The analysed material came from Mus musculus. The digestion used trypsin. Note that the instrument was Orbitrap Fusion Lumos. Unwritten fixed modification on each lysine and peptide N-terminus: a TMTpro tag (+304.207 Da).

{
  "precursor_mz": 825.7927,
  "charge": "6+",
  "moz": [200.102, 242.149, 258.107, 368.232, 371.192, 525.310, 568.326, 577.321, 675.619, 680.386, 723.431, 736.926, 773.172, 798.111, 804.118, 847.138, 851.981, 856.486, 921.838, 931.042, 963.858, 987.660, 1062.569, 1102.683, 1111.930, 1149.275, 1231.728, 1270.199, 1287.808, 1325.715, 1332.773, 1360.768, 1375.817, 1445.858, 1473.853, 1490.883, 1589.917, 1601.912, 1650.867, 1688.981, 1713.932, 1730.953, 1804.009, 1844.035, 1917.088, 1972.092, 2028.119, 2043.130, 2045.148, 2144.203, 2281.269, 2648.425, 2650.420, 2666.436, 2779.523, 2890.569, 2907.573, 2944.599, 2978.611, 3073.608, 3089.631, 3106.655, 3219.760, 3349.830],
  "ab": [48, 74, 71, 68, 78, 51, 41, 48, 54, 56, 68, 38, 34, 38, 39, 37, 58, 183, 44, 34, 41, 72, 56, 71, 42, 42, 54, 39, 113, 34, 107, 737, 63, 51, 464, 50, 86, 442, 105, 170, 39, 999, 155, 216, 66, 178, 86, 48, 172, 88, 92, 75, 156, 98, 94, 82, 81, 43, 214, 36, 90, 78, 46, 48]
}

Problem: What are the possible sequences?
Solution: KLHDEEIQELQAQIQEQHVQIDVDVSKPDLTAALR
Assignment confidence: high

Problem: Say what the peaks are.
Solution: 1730.95 is b9 | 1360.77 is b6 | 1473.85 is b7 | 1601.91 is b8 | 1844.04 is b10 | 2978.61 is y24 | 856.49 is y8 | 1972.09 is b11 | 2045.15 is y16 | 1688.98 is y13 | 1804.01 is y14 | 1332.77 is a6 | 2666.44 is y21 | 2779.52 is y22 | 2281.27 is y18 | 3089.63 is y25-NH3 | 2144.20 is y17 | 2028.12 is y16-NH3 | 1589.92 is y12 | 2890.57 is y23-NH3 | 2907.57 is y23 | 371.19 is EIQ internal | 3106.66 is y25 | 2648.43 is y21-H2O | 242.15 is IQ internal | 987.66 is b3 | 258.11 is QE internal | 1102.68 is b4 | 368.23 is b4+++ | 1917.09 is y15 | 1375.82 is y10 | 1231.73 is b5 | 1445.86 is a7 | 2043.13 is b12 | 200.10 is QA internal | 3219.76 is y26 | 1713.93 is b9-NH3

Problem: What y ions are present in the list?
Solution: y8, y10, y12, y13, y14, y15, y16, y17, y18, y21, y22, y23, y24, y25 and y26.

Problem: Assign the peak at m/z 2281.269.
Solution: m/z 2281.269 is y18: the last 18 residues (HVQIDVDVSKPDLTAALR), charge 1+.

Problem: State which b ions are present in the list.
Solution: b3, b4, b5, b6, b7, b8, b9, b10, b11 and b12.